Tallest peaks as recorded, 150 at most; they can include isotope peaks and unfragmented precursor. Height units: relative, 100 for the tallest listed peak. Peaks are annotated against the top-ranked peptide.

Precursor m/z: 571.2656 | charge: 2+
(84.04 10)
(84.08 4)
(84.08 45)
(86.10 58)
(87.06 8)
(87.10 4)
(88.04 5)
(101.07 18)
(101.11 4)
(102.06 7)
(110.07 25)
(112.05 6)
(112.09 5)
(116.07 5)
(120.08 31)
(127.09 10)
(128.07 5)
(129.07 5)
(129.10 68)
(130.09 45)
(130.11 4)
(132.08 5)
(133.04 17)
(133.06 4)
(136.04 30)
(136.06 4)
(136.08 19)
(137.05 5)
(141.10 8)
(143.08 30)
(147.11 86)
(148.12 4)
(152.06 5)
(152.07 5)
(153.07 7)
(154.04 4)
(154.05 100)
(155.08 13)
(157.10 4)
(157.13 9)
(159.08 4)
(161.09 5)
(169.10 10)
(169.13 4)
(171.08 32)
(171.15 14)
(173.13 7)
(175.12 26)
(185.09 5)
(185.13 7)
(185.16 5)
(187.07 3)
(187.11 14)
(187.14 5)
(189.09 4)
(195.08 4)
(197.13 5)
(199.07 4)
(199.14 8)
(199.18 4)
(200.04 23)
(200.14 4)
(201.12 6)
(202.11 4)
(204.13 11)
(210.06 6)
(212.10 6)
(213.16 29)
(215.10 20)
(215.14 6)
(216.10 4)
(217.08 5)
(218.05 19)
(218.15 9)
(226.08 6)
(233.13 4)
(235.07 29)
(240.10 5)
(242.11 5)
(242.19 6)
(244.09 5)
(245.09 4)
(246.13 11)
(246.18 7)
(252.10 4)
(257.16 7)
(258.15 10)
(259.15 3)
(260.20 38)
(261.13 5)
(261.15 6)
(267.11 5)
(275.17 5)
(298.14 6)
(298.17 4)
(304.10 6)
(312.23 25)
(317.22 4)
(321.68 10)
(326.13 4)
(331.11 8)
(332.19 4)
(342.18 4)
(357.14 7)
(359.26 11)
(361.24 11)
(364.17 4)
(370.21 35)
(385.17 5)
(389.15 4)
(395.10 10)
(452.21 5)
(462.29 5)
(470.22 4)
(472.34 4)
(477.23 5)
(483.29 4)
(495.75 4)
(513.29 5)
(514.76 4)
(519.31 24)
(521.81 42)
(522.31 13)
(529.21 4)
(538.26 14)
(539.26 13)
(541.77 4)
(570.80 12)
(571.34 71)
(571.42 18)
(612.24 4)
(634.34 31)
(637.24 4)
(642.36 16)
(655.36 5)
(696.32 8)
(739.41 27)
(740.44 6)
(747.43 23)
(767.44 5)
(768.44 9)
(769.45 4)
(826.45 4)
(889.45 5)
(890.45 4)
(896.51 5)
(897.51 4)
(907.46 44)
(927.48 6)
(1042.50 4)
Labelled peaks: 84.08 -> imm K-NH3; 86.10 -> imm L/I; 87.10 -> imm L/I M+1; 88.04 -> imm D; 101.11 -> imm K; 129.10 -> y1-H2O; 130.09 -> y1-NH3; 130.11 -> y1-H2O M+1; 133.04 -> imm C(cam); 147.11 -> y1; 148.12 -> y1 M+1; 171.08 -> b2-CH4SO; 235.07 -> b2; 242.19 -> y2-H2O; 260.20 -> y2; 331.11 -> b3-CH4SO; 361.24 -> y3; 395.10 -> b3; 462.29 -> y4; 519.31 -> y5; 634.34 -> y6; 747.43 -> y7; 889.45 -> y8-H2O; 890.45 -> y8-H2O M+1; 907.46 -> y8
Proposed sequence: SM[Oxidation]C[Carbamidomethyl]LDGTTLK - near certain, 99%
Elemental formula: C45H80N12O18S2; Monoisotopic mass: 1140.5155 Da; Explained intensity: 33%; Protein: Integrin beta pat-3 (pat-3, Q27874); Location: 411-420; Taxon: Caenorhabditis elegans

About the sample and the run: The study's record names Caenorhabditis elegans and Homo sapiens. The peptides come from proteins digested with trypsin. The measurements used Q Exactive HF as the mass spectrometer and HCD for fragmentation.